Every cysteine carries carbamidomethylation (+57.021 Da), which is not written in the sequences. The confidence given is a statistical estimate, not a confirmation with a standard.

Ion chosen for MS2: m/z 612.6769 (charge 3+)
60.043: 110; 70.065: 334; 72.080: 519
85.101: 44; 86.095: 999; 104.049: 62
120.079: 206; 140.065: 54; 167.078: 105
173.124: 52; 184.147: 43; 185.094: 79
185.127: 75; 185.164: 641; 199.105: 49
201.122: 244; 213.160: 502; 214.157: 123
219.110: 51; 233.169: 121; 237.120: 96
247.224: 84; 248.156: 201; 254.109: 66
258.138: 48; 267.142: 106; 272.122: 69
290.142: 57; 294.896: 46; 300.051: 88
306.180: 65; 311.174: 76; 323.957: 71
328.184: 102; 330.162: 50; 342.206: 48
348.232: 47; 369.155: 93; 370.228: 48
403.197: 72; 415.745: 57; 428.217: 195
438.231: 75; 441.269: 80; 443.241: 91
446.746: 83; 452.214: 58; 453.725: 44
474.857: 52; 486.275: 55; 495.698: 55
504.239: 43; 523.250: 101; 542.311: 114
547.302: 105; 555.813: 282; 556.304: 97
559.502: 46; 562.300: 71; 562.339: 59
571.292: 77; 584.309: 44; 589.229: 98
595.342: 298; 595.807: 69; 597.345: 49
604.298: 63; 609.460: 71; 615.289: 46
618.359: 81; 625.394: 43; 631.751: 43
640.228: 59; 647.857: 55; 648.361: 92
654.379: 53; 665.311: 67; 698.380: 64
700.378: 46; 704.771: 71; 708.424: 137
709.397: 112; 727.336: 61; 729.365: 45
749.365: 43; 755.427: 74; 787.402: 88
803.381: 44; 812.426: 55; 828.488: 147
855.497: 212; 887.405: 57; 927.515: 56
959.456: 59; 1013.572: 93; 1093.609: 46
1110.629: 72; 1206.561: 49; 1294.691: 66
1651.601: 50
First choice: VIDITPSPSAFLTFVTK
P(correct): 99%
Close rivals: n/a
PTMs: none
Elemental formula: C87H138N18O25
Precursor error: +0.4 ppm
Explained intensity: 54%
Measured neutral mass: 1835.009 Da
Marked peaks:
| m/z | ion |
|---|---|
| 86.095 | imm(L/I) |
| 185.164 | a2 |
| 72.080 | imm(V) |
| 213.160 | b2 |
| 70.065 | imm(P) |
| 595.342 | y5 |
| 555.813 | y10++ |
| 201.122 | int. VT |
| 855.497 | y7 |
| 120.079 | imm(F) |
| 248.156 | y2 |
| 708.424 | y6 |
| 542.311 | b5 |
| 60.043 | imm(S) |
| 547.302 | y10-NH3++ |
| 328.184 | b3 |
| 1013.572 | y9 |
| 441.269 | b4 |
| 403.197 | int. PSAF |
| 1110.629 | y10 |
| 272.122 | int. SPS |
| 1294.691 | y12 |
| 698.380 | y13++ |
| 647.857 | y12++ |
| 812.426 | y15++ |
| 330.162 | int. DIT |
| 199.105 | int. TP |
| 1093.609 | y10-NH3 |

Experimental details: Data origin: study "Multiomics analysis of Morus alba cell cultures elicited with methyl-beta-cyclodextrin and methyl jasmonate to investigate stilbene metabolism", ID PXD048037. The sample under study is from Morus alba. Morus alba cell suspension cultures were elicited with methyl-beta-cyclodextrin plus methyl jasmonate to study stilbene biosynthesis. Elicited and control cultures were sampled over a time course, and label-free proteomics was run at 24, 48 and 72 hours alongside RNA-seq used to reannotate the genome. Experimental condition: material: suspension culture cells; extract: total protein, phenol extraction, tryptic digest. Digestion of the proteins employed trypsin. Tandem mass spectra were obtained on 6550 iFunnel Q-TOF LC/MS by means of CID fragmentation.